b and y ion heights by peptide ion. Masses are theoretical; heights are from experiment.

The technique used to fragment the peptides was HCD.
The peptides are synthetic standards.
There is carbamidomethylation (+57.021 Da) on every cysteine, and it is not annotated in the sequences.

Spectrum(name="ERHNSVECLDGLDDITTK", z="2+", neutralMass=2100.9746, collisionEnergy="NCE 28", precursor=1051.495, mz_values=[147.113, 248.160, 349.208, 462.292, 577.319, 649.283, 692.346, 820.852, 852.396, 862.452, 978.442, 1240.537], intensity_values=[10, 15, 68, 74, 52, 11, 12, 45, 17, 100, 15, 72], label=["y1", "y2", "y3", "y4", "y5", "b11(2+)", "y6", "b14(2+)", "b7", "y8", "b17(2+)", "b10"])

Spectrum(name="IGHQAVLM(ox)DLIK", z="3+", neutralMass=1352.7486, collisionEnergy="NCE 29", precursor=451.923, mz_values=[147.113, 154.589, 171.113, 218.619, 254.137, 260.197, 303.672, 308.172, 318.175, 360.214, 373.281, 374.717, 424.252, 433.731, 436.230, 488.308, 491.245, 507.267, 523.799, 547.787, 592.329, 604.329, 606.336, 620.840, 635.343, 719.420, 748.427, 847.496, 866.455, 918.533, 981.482, 1046.591, 1094.566], intensity_values=[41, 1, 3, 4, 15, 27, 10, 17, 4, 4, 22, 29, 3, 2, 24, 51, 19, 100, 1, 1, 4, 2, 84, 30, 77, 13, 77, 8, 1, 8, 7, 7, 3], label=["y1", "b3(2+)", "b2", "b4(2+)", "b5(2+)", "y2", "b6(2+)", "b3", "y5(2+)", "b7(2+)", "y3", "y6(2+)", "y7(2+)", "b8(2+)", "b4", "y4", "b9(2+)", "b5", "y9(2+)", "b10(2+)", "y10(2+)", "b11(2+)", "b6", "y11(2+)", "y5", "b7", "y6", "y7", "b8", "y8", "b9", "y9", "b10"])

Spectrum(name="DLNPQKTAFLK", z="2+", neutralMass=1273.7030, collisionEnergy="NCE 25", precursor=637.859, mz_values=[147.113, 229.118, 260.197, 343.161, 399.211, 407.265, 418.255, 434.730, 440.214, 466.782, 478.302, 508.264, 523.803, 564.806, 568.273, 579.350, 580.345, 696.367, 707.445, 797.415, 835.504, 868.452, 932.556, 1015.521, 1046.599, 1128.605], intensity_values=[37, 59, 21, 36, 1, 9, 1, 1, 1, 95, 6, 4, 100, 2, 2, 14, 54, 1, 9, 2, 4, 7, 88, 13, 12, 10], label=["y1", "b2", "y2", "b3", "b7(2+)", "y3", "y7(2+)", "b8(2+)", "b4", "y8(2+)", "y4", "b9(2+)", "y9(2+)", "b10(2+)", "b5", "y5", "y10(2+)", "b6", "y6", "b7", "y7", "b8", "y8", "b9", "y9", "b10"])

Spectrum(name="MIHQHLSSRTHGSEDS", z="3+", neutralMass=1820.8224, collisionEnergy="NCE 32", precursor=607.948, mz_values=[106.050, 221.077, 245.132, 324.158, 350.119, 380.700, 382.191, 424.216, 510.249, 588.268, 647.308, 656.797, 664.836, 693.346, 720.827, 789.356, 801.384, 845.898, 858.897, 975.413, 1062.445, 1175.529, 1312.588], intensity_values=[30, 35, 18, 14, 4, 5, 47, 4, 17, 8, 17, 30, 24, 5, 29, 100, 29, 19, 25, 13, 27, 15, 15], label=["y1", "y2", "b2", "b5(2+)", "y3", "b6(2+)", "b3", "b7(2+)", "b4", "y11(2+)", "b5", "y12(2+)", "b11(2+)", "b12(2+)", "y13(2+)", "y14(2+)", "b14(2+)", "y15(2+)", "b15(2+)", "y9", "y10", "y11", "y12"])

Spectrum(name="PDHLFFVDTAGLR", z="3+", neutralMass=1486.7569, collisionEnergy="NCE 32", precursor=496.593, mz_values=[175.119, 259.158, 288.203, 305.653, 345.224, 350.146, 379.187, 416.262, 463.230, 486.235, 517.309, 610.298, 632.336, 731.405, 757.367, 856.435, 878.473], intensity_values=[21, 3, 5, 7, 39, 18, 9, 41, 27, 4, 56, 43, 100, 22, 56, 4, 7], label=["y1", "y5(2+)", "y2", "b5(2+)", "y3", "b3", "b6(2+)", "y4", "b4", "b8(2+)", "y5", "b5", "y6", "y7", "b6", "b7", "y8"])

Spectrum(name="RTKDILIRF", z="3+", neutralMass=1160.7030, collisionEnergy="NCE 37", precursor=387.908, mz_values=[166.086, 193.629, 251.143, 258.156, 307.685, 322.187, 386.251, 435.271, 501.278, 548.355, 614.362, 661.440, 727.446, 776.466], intensity_values=[4, 1, 37, 16, 3, 16, 21, 76, 100, 90, 10, 17, 1, 7], label=["y1", "b3(2+)", "b4(2+)", "b2", "b5(2+)", "y2", "b3", "y3", "b4", "y4", "b5", "y5", "b6", "y6"])

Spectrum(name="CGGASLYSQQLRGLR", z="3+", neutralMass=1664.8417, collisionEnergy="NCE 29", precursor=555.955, mz_values=[175.119, 218.059, 275.081, 345.224, 346.118, 433.150, 435.767, 479.283, 560.815, 617.357, 660.873, 696.391, 724.902, 753.413], intensity_values=[7, 13, 27, 1, 6, 1, 1, 17, 59, 35, 100, 28, 81, 65], label=["y1", "b2", "b3", "y3", "b4", "b5", "y7(2+)", "y8(2+)", "y9(2+)", "y10(2+)", "y11(2+)", "y12(2+)", "y13(2+)", "y14(2+)"])

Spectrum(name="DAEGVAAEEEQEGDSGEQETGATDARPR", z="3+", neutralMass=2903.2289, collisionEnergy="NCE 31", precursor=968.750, mz_values=[175.119, 187.071, 250.159, 272.172, 316.114, 373.135, 472.204, 472.749, 499.310, 543.241, 694.332, 737.848, 795.361, 823.872, 888.393, 952.422, 1016.944, 1081.465, 1201.592, 1295.068, 1474.688], intensity_values=[6, 20, 17, 17, 37, 13, 10, 11, 100, 7, 15, 84, 8, 42, 29, 33, 51, 71, 7, 20, 14], label=["y1", "b2", "y4(2+)", "y2", "b3", "b4", "b5", "y9(2+)", "y4", "b6", "y13(2+)", "y14(2+)", "y15(2+)", "y16(2+)", "y17(2+)", "y18(2+)", "y19(2+)", "y20(2+)", "y11", "y25(2+)", "y14"])

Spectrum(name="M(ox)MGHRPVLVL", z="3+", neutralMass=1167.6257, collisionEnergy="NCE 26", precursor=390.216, mz_values=[132.102, 231.170, 279.083, 315.136, 336.105, 363.662, 413.197, 469.739, 473.164, 519.273, 629.265, 825.386, 938.470], intensity_values=[39, 4, 3, 2, 1, 3, 59, 100, 1, 19, 5, 8, 24], label=["y1", "y2", "b2", "b5(2+)", "b3", "b6(2+)", "b7(2+)", "b8(2+)", "b4", "b9(2+)", "b5", "b7", "b8"])

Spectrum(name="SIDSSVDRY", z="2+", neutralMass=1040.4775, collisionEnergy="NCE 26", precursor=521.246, mz_values=[182.081, 201.123, 316.150, 320.158, 338.182, 363.674, 403.182, 421.188, 430.709, 453.209, 477.730, 490.214, 552.278, 639.310, 704.310, 726.342, 841.369, 860.411, 954.453], intensity_values=[1, 26, 10, 1, 2, 1, 3, 1, 1, 5, 1, 1, 8, 12, 1, 22, 100, 1, 1], label=["y1", "b2", "b3", "y5(2+)", "y2", "y6(2+)", "b4", "y7(2+)", "b8(2+)", "y3", "y8(2+)", "b5", "y4", "y5", "b7", "y6", "y7", "b8", "y8"])